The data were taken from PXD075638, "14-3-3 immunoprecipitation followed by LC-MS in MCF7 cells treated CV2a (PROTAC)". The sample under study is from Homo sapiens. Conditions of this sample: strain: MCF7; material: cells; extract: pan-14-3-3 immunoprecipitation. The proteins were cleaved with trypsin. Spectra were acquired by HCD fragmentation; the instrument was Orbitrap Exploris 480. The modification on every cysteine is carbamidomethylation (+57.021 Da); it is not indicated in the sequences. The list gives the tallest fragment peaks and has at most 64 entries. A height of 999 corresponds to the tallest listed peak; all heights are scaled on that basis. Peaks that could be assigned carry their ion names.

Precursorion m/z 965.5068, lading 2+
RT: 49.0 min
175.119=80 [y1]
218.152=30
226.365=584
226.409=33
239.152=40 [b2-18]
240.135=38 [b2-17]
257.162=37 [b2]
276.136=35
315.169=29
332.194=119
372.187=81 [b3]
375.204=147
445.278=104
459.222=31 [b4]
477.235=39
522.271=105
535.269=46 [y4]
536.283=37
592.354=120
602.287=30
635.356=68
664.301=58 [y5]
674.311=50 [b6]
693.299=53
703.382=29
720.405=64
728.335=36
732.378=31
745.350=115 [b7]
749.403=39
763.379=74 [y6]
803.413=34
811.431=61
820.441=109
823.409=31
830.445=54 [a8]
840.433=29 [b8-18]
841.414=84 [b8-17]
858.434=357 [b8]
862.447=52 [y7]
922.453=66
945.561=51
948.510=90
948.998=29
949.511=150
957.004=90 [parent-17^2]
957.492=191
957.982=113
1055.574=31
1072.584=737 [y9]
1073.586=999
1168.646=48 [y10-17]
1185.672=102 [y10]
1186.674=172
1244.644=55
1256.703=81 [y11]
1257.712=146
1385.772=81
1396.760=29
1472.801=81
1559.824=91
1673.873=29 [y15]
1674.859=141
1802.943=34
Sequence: KQDSSQAIPLVVESCIR
Match confidence: high, 99%
Lower-ranked matches: none
Chemical formula: C81H140N24O28S
Calculated monoisotopic mass: 1928.9990 Da
Precursor error: +0.0 ppm
Explained intensity: 34%
Source protein: SLIT-ROBO Rho GTPase-activating protein 2 (SRGAP2, O75044)
Organism: Homo sapiens
Neutral mass: 1928.999 Da